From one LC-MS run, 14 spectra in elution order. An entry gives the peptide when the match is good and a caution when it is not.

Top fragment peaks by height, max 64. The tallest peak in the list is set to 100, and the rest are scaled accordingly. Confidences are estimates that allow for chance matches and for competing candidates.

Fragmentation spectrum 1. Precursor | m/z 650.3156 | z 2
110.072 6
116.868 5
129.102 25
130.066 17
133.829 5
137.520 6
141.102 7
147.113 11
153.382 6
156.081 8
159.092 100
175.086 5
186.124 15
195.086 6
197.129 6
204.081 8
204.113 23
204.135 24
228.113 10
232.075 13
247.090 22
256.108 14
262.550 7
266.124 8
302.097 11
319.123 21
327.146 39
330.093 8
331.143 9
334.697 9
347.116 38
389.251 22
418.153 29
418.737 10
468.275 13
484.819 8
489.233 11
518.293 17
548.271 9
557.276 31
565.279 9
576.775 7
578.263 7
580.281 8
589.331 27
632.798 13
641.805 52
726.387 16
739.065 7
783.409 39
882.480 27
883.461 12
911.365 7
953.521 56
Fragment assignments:
| m/z | ion |
|---|---|
| 147.113 | y1 +K |
| 204.135 | y2 +G |
| 389.251 | y3 +K(cam) |
| 518.293 | y4 +E |
| 589.331 | y5 +A |
| 726.387 | y6 +H |
| 783.409 | y7 +G |
| 882.480 | y8 +V |
| 953.521 | y9 +A |
| 557.276 | y10++ +C(cam) |
| 347.116 | b2 +WC(cam) |
| 418.153 | b3 +A |
| 129.102 | y1-H2O |
| 186.124 | y2-H2O |
| 548.271 | y10-H2O++ |
| 319.123 | a2 |
| 641.805 | prec-NH3++ |
| 195.086 | internal GH |
| 204.081 | internal C(cam)A-CO |
| 232.075 | internal C(cam)A |
| 266.124 | internal GHA |
| 331.143 | internal C(cam)AV |
| 110.072 | imm. H |
| 159.092 | imm. W |
Leading candidate: WC(cam)AVGHAEK(cam)GK (high)
Backbone bonds with an ion: 10 of 10

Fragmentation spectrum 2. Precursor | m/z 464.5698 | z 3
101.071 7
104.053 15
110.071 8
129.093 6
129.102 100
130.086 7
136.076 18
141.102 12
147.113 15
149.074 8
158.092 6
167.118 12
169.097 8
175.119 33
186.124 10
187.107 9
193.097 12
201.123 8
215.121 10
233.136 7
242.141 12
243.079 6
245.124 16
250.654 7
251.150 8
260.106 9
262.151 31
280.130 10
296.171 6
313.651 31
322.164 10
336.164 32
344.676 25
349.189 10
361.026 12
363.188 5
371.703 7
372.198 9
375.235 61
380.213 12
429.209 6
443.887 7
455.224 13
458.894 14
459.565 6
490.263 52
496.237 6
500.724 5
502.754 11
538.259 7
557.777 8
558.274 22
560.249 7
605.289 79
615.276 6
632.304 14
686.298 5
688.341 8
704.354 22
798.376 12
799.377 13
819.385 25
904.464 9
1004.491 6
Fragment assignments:
| m/z | ion |
|---|---|
| 175.119 | y1 +R |
| 262.151 | y2 +S |
| 375.235 | y3 +L |
| 490.263 | y4 +D |
| 605.289 | y5 +D |
| 704.354 | y6 +V |
| 819.385 | y7 +D |
| 502.754 | y8++ +K(cam) |
| 632.304 | y10++ +MQ |
| 688.341 | b5 |
| 344.676 | b5++ |
| 158.092 | y1-NH3 |
| 245.124 | y2-NH3 |
| 557.777 | y9-H2O++ |
| 558.274 | y9-NH3++ |
| 336.164 | b5-NH3++ |
| 500.724 | b8-NH3++ |
| 458.894 | prec-NH3+++ |
| 201.123 | internal LS |
| 260.106 | internal MQ |
| 429.209 | internal QK(cam)D |
| 560.249 | internal MQK(cam)D |
| 101.071 | imm. Q |
| 104.053 | imm. M |
Leading candidate: KMQK(cam)DVDDLSR (moderate)

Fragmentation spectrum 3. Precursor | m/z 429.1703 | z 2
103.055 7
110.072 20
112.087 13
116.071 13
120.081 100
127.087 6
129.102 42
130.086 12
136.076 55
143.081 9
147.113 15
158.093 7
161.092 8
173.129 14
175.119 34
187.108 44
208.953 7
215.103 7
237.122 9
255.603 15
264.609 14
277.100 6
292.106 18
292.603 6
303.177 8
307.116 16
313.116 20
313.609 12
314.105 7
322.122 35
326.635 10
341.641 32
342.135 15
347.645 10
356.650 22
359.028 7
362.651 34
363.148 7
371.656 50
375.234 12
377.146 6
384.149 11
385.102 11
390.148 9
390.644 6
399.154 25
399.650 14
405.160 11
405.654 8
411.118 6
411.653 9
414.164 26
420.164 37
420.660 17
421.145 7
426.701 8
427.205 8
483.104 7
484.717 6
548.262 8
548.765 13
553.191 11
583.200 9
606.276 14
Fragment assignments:
| m/z | ion |
|---|---|
| 175.119 | y1 +R |
| 375.234 | y3 +LS |
| 322.122 | y5++ +D(ca)D |
| 371.656 | y6++ +V |
| 215.103 | b2 +DV |
| 483.104 | b4 +D(ca)D |
| 158.093 | y1-NH3 |
| 237.122 | y4-NH3++ |
| 313.116 | y5-H2O++ |
| 313.609 | y5-NH3++ |
| 362.651 | y6-H2O++ |
| 187.108 | a2 |
| 420.164 | prec-H2O++ |
| 420.660 | prec-NH3++ |
| 112.087 | imm. R-NH3 |
Leading candidate: DVDDLSR plus a calcium ion in place of two protons (+37.947 Da), site not determined (high)

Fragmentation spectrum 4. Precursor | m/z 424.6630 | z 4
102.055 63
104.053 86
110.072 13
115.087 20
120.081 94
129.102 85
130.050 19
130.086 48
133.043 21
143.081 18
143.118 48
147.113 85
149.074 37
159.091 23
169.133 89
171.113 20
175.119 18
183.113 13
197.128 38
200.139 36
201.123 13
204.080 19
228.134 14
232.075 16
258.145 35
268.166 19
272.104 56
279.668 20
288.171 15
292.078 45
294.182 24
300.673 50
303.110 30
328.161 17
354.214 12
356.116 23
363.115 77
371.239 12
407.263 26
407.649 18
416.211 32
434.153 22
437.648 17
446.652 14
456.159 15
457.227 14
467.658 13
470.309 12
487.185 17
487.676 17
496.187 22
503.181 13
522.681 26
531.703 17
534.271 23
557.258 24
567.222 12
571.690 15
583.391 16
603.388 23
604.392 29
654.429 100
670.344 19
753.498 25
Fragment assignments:
| m/z | ion |
|---|---|
| 147.113 | y1 +K |
| 446.652 | y7++ |
| 496.187 | y8++ +V |
| 531.703 | y9++ +A |
| 567.222 | y10++ +A |
| 292.078 | b2 +MC(cam) |
| 363.115 | b3 +A |
| 434.153 | b4 +A |
| 129.102 | y1-H2O |
| 130.086 | y1-NH3 |
| 258.145 | y2-H2O |
| 437.648 | y7-H2O++ |
| 487.185 | y8-H2O++ |
| 487.676 | y8-NH3++ |
| 303.110 | internal C(cam)AA |
| 102.055 | imm. E |
| 104.053 | imm. M |
| 120.081 | imm. F |
| 133.043 | imm. C(cam) |
Leading candidate: MC(cam)AAEAAVSDDNFEK and a calcium ion in place of two protons (+37.947 Da), position not fixed by the fragments (high)

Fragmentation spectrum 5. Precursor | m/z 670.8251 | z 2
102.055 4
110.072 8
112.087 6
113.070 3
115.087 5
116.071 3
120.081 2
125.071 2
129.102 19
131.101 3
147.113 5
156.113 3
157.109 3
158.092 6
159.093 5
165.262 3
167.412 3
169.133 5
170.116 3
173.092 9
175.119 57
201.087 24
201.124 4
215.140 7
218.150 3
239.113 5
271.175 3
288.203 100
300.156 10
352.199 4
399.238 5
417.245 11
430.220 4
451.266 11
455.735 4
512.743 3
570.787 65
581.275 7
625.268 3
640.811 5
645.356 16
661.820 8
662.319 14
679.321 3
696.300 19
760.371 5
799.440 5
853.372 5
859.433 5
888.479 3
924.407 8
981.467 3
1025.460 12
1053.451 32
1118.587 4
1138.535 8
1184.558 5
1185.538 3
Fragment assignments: none
Leading candidate: unassigned

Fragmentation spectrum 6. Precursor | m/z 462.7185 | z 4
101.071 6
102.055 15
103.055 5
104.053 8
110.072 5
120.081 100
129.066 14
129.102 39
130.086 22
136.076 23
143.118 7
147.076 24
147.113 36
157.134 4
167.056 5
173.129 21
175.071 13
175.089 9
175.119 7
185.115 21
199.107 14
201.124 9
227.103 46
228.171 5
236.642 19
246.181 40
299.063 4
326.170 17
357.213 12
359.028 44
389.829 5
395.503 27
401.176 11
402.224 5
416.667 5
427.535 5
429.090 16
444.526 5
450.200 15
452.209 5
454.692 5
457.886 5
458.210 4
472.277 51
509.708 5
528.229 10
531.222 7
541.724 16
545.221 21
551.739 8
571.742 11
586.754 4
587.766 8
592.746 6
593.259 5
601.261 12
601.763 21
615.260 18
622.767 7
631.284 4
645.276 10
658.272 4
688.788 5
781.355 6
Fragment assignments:
| m/z | ion |
|---|---|
| 147.113 | y1 +K |
| 246.181 | y2 +V |
| 472.277 | y4 +PE |
| 236.642 | y4++ |
| 175.071 | b2 +SS |
| 541.724 | b10++ |
| 615.260 | b11++ +F |
| 688.788 | b12++ +F |
| 129.102 | y1-H2O |
| 130.086 | y1-NH3 |
| 228.171 | y2-H2O |
| 357.213 | y3-H2O |
| 147.076 | a2 |
| 458.210 | prec-H2O++++ |
| 326.170 | internal PEV |
| 101.071 | imm. Q |
| 102.055 | imm. E |
| 120.081 | imm. F |
Leading candidate: SSLAGEQKQDFFPEVK plus a calcium ion in place of two protons (+37.947 Da), site not determined (low)

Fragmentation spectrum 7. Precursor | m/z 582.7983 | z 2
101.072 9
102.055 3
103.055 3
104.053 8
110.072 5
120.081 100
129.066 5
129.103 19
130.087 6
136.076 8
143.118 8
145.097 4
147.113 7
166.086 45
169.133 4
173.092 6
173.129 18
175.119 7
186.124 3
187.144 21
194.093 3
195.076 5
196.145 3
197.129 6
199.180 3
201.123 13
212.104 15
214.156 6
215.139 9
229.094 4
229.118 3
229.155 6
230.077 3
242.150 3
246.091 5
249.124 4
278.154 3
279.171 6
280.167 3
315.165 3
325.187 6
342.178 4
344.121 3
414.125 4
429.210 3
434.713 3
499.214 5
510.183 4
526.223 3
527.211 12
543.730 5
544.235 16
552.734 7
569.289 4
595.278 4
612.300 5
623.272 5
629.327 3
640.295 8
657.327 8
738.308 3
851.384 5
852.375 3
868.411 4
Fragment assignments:
| m/z | ion |
|---|---|
| 166.086 | y1 +F |
| 279.171 | y2 +I |
| 201.123 | b2 +LS |
| 544.235 | b5 +DNN |
| 657.327 | b6 +I |
| 526.223 | b5-H2O |
| 527.211 | b5-NH3 |
| 640.295 | b6-NH3 |
| 868.411 | b8-H2O |
| 173.129 | a2 |
| 629.327 | a6 |
| 187.144 | internal TI-CO |
| 197.129 | internal TI-H2O |
| 214.156 | internal IQ-CO |
| 215.139 | internal TI |
| 229.094 | internal NN |
| 230.077 | internal DN |
| 242.150 | internal IQ |
| 342.178 | internal NNI |
| 344.121 | internal DNN |
| 101.072 | imm. Q |
| 120.081 | imm. F |
Leading candidate: LSDNNIQTIF (very high)
Backbone bonds with an ion: 5 of 9

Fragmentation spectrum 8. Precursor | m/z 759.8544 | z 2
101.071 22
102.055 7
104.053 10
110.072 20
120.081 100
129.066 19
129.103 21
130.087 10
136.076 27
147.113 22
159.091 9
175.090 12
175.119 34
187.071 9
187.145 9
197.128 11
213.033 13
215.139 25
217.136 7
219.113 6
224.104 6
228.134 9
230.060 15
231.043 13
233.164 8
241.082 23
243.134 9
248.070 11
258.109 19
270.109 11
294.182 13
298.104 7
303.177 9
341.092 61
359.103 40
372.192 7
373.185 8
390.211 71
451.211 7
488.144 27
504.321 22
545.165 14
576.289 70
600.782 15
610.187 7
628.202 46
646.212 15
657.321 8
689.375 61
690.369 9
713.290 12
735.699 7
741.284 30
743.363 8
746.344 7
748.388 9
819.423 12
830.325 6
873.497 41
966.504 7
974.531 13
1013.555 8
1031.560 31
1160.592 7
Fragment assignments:
| m/z | ion |
|---|---|
| 175.119 | y1 +R |
| 303.177 | y2 +Q |
| 390.211 | y3 +S |
| 576.289 | y4 +W |
| 689.375 | y5 +L |
| 873.497 | y7 +LA |
| 974.531 | y8 +T |
| 1031.560 | y9 +G |
| 1160.592 | y10 +E |
| 231.043 | b2 +C(pyrocam)S |
| 359.103 | b3 +Q |
| 488.144 | b4 +E |
| 545.165 | b5 +G |
| 646.212 | b6 +T |
| 830.325 | b8 +LA |
| 372.192 | y3-H2O |
| 373.185 | y3-NH3 |
| 1013.555 | y9-H2O |
| 213.033 | b2-H2O |
| 341.092 | b3-H2O |
| 628.202 | b6-H2O |
| 741.284 | b7-H2O |
| 187.071 | internal EG |
| 187.145 | internal TL-CO |
| 197.128 | internal TL-H2O |
| 215.139 | internal TL |
| 258.109 | internal QE |
| 101.071 | imm. Q |
| 102.055 | imm. E |
| 159.091 | imm. W |
Leading candidate: C(pyrocam)SQEGTLALWSQR (moderate)

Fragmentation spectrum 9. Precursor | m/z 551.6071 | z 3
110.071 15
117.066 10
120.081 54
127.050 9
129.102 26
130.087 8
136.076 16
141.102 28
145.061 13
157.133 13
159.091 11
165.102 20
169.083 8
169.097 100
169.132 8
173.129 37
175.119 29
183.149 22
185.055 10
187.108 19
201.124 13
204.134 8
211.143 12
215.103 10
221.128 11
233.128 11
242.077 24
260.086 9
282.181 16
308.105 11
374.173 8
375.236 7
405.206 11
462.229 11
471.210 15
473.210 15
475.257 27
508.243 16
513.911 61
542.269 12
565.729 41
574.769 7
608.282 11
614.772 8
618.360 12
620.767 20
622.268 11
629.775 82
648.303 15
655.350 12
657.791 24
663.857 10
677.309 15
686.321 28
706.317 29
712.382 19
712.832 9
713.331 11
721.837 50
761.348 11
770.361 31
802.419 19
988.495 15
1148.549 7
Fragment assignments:
| m/z | ion |
|---|---|
| 204.134 | y2 +GK |
| 608.282 | y5 +PC(cam)F |
| 629.775 | y11++ |
| 686.321 | y12++ +I |
| 721.837 | y13++ +A |
| 770.361 | y14++ +P |
| 513.911 | y14+++ |
| 211.143 | b2 +LP |
| 282.181 | b3 +A |
| 129.102 | y1-H2O |
| 130.087 | y1-NH3 |
| 187.108 | y2-NH3 |
| 620.767 | y11-H2O++ |
| 677.309 | y12-H2O++ |
| 712.832 | y13-H2O++ |
| 713.331 | y13-NH3++ |
| 761.348 | y14-H2O++ |
| 183.149 | a2 |
| 120.081 | imm. F |
Leading candidate: LPAIPSEISVPC(cam)FGK, carrying a potassium ion in place of a proton (+37.956 Da) at an undetermined site (low)

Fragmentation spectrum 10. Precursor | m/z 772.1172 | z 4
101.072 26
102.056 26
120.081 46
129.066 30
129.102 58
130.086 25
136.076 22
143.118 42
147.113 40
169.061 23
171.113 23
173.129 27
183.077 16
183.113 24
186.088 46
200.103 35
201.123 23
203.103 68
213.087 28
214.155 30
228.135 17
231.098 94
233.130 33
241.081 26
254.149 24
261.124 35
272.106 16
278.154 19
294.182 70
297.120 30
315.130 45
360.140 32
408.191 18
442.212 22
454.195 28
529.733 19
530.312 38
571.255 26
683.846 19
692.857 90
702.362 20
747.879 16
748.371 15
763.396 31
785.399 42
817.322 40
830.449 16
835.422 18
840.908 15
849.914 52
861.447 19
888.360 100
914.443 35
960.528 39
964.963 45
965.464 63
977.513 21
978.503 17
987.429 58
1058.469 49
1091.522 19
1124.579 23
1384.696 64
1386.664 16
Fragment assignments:
| m/z | ion |
|---|---|
| 147.113 | y1 +K |
| 294.182 | y2 +F |
| 530.312 | y4 +HV |
| 702.362 | y6 +GD |
| 830.449 | y7 +K |
| 977.513 | y8 +F |
| 1124.579 | y9 +F |
| 1384.696 | y11 +PY |
| 692.857 | y11++ |
| 785.399 | y13++ +GQ |
| 849.914 | y14++ +E |
| 914.443 | y15++ +E |
| 964.963 | y16++ +T |
| 272.106 | b2 +C(pyrocam)K |
| 442.212 | b4 +GL |
| 571.255 | b5 +E |
| 817.322 | b7 +MD |
| 888.360 | b8 +A |
| 987.429 | b9 +V |
| 1058.469 | b10 +A |
| 529.733 | b10++ |
| 129.102 | y1-H2O |
| 130.086 | y1-NH3 |
| 683.846 | y11-H2O++ |
| 747.879 | y12-H2O++ |
| 748.371 | y12-NH3++ |
| 840.908 | y14-H2O++ |
| 143.118 | internal GL-CO |
| 171.113 | internal GL |
| 173.129 | internal VT-CO |
| 183.113 | internal VT-H2O |
| 186.088 | internal GQ |
| 201.123 | internal VT |
| 203.103 | internal TE-CO |
| 213.087 | internal TE-H2O |
| 231.098 | internal TE |
| 233.130 | internal PY-CO |
| 261.124 | internal PY |
| 297.120 | internal EGQ-H2O |
| 315.130 | internal EGQ |
| 360.140 | internal TEE |
| 408.191 | internal PYF |
| 101.072 | imm. Q |
| 102.056 | imm. E |
| 120.081 | imm. F |
| 136.076 | imm. Y |
| 965.464 | y16++ M+1 |
Leading candidate: C(pyrocam)KGLEMDAVAVTEEGQPYFFKGDHVFK (moderate)

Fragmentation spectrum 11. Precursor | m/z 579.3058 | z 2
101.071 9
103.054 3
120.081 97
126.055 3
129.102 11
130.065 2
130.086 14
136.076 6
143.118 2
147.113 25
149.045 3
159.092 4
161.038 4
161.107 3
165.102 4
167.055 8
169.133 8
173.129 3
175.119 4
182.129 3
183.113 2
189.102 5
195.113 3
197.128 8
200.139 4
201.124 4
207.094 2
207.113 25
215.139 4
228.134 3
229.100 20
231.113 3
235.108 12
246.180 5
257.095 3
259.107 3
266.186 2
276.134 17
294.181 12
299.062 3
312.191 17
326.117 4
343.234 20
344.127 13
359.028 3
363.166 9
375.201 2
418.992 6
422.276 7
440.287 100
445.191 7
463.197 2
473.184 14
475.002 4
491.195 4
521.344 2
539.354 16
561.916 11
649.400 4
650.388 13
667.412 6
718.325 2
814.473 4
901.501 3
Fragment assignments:
| m/z | ion |
|---|---|
| 147.113 | y1 +K |
| 246.180 | y2 +V |
| 343.234 | y3 +P |
| 440.287 | y4 +P |
| 539.354 | y5 +V |
| 667.412 | y6 +Q |
| 814.473 | y7 +F |
| 257.095 | b2 +C(pyrocam)I |
| 344.127 | b3 +S |
| 491.195 | b4 +F |
| 718.325 | b6 +QV |
| 129.102 | y1-H2O |
| 130.086 | y1-NH3 |
| 422.276 | y4-H2O |
| 650.388 | y6-NH3 |
| 326.117 | b3-H2O |
| 473.184 | b4-H2O |
| 229.100 | a2 |
| 463.197 | a4 |
| 169.133 | internal VP-CO |
| 173.129 | internal IS-CO |
| 183.113 | internal IS-H2O |
| 195.113 | internal PP |
| 197.128 | internal VP |
| 200.139 | internal QV-CO |
| 201.124 | internal IS |
| 207.113 | internal SF-CO |
| 228.134 | internal QV |
| 235.108 | internal SF |
| 276.134 | internal FQ |
| 294.181 | internal VPP |
| 363.166 | internal SFQ |
| 375.201 | internal FQV |
| 101.071 | imm. Q |
| 120.081 | imm. F |
Leading candidate: C(pyrocam)ISFQVPPVK (moderate)

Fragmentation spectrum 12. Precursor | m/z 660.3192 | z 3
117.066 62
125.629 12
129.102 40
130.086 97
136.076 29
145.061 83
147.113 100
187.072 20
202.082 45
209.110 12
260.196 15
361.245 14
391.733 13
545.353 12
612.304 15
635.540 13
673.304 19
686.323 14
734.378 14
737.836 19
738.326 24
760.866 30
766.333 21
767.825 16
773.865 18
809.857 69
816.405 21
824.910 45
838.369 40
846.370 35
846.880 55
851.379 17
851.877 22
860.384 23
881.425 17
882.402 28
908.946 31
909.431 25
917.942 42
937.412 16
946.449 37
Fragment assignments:
| m/z | ion |
|---|---|
| 147.113 | y1 +K |
| 260.196 | y2 +I |
| 361.245 | y3 +T |
| 824.910 | y13++ |
| 917.942 | y15++ +GE |
| 612.304 | y15+++ |
| 946.449 | y16++ +G |
| 145.061 | b2 +SG |
| 202.082 | b3 +G |
| 129.102 | y1-H2O |
| 130.086 | y1-NH3 |
| 851.379 | y7-H2O |
| 734.378 | y12-H2O++ |
| 816.405 | y13-NH3++ |
| 908.946 | y15-H2O++ |
| 909.431 | y15-NH3++ |
| 117.066 | a2 |
| 187.072 | internal GE |
| 136.076 | imm. Y |
Leading candidate: SGGEYQLIYVLNQDTIK with a calcium ion in place of two protons (+37.947 Da); the site is not settled (low)

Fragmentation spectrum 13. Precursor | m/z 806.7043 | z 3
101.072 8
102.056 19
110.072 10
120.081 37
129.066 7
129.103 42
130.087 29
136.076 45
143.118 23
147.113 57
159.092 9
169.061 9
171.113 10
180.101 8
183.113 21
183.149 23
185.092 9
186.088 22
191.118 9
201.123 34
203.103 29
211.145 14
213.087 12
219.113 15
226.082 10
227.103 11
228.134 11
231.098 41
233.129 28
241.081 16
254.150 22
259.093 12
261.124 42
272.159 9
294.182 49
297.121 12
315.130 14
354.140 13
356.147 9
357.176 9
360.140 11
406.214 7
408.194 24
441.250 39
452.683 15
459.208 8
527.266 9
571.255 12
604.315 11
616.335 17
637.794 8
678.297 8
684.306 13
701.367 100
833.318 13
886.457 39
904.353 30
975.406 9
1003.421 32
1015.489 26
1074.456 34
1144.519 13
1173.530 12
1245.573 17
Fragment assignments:
| m/z | ion |
|---|---|
| 147.113 | y1 +K |
| 294.182 | y2 +F |
| 441.250 | y3 +F |
| 604.315 | y4 +Y |
| 701.367 | y5 +P |
| 886.457 | y7 +GQ |
| 1015.489 | y8 +E |
| 1144.519 | y9 +E |
| 1245.573 | y10 +T |
| 571.255 | b5 |
| 833.318 | b7 +M(ox)D |
| 904.353 | b8 +A |
| 452.683 | b8++ |
| 1003.421 | b9 +V |
| 1074.456 | b10 +A |
| 1173.530 | b11 +V |
| 637.794 | b12++ +T |
| 129.103 | y1-H2O |
| 130.087 | y1-NH3 |
| 143.118 | internal GL-CO |
| 171.113 | internal GL |
| 183.113 | internal VT-H2O |
| 186.088 | internal GQ |
| 201.123 | internal VT |
| 203.103 | internal TE-CO |
| 213.087 | internal TE-H2O |
| 231.098 | internal TE |
| 233.129 | internal PY-CO |
| 241.081 | internal EE-H2O |
| 254.150 | internal AVT-H2O |
| 259.093 | internal EE |
| 261.124 | internal PY |
| 272.159 | internal AVT |
| 297.121 | internal EGQ-H2O |
| 315.130 | internal EGQ |
| 357.176 | internal DAVA |
| 360.140 | internal TEE |
| 408.194 | internal PYF |
| 459.208 | internal VTEE |
| 101.072 | imm. Q |
| 102.056 | imm. E |
| 120.081 | imm. F |
| 136.076 | imm. Y |
Leading candidate: C(pyrocam)KGLEM(ox)DAVAVTEEGQPYFFK (moderate)

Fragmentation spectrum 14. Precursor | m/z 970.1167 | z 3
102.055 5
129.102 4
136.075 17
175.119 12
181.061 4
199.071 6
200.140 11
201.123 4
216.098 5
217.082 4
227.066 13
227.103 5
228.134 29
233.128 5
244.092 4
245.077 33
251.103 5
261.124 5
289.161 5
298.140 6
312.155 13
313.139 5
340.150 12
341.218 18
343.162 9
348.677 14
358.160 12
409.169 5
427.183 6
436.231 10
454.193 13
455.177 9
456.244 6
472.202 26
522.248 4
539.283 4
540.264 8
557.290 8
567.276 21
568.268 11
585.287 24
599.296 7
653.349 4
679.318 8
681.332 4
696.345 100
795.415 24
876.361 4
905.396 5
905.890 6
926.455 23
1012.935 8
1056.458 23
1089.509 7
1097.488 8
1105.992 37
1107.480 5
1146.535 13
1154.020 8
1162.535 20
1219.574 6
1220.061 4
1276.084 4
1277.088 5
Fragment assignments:
| m/z | ion |
|---|---|
| 175.119 | y1 +R |
| 289.161 | y2 +N |
| 436.231 | y3 +F |
| 599.296 | y4 +Y |
| 696.345 | y5 +P |
| 348.677 | y5++ |
| 795.415 | y6 +V |
| 926.455 | y7 +M |
| 1089.509 | y8 +Y |
| 1146.535 | y9 +G |
| 905.396 | y15++ |
| 1012.935 | y17++ +NT |
| 1056.458 | y18++ +S |
| 1105.992 | y19++ +V |
| 1162.535 | y20++ +I |
| 1276.084 | y22++ +NL |
| 245.077 | b2 +ED |
| 358.160 | b3 +I |
| 472.202 | b4 +N |
| 585.287 | b5 +L |
| 679.318 | y5-NH3 |
| 1097.488 | y19-NH3++ |
| 1154.020 | y20-NH3++ |
| 227.066 | b2-H2O |
| 340.150 | b3-H2O |
| 454.193 | b4-H2O |
| 455.177 | b4-NH3 |
| 567.276 | b5-H2O |
| 102.055 | a1 |
| 217.082 | a2 |
| 557.290 | a5 |
| 200.140 | internal IN-CO |
| 216.098 | internal NT |
| 228.134 | internal IN |
| 233.128 | internal PY-CO |
| 244.092 | internal EN |
| 261.124 | internal PY |
| 341.218 | internal INL |
| 343.162 | internal DIN |
| 456.244 | internal DINL |
| 136.075 | imm. Y |
| 905.890 | y15++ M+1 |
Leading candidate: EDINLIVSNTPEAENTGYMVPYFNR, carrying a sodium ion in place of a proton (+21.982 Da) at an undetermined site (high)

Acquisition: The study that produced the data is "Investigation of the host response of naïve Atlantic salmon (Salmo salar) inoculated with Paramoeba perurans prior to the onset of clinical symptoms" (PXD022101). The sample is from Salmo salar. Sample details: material: blood serum. Protein digestion was performed with trypsin. For these measurements the instrument was Q Exactive and fragmentation was done by HCD.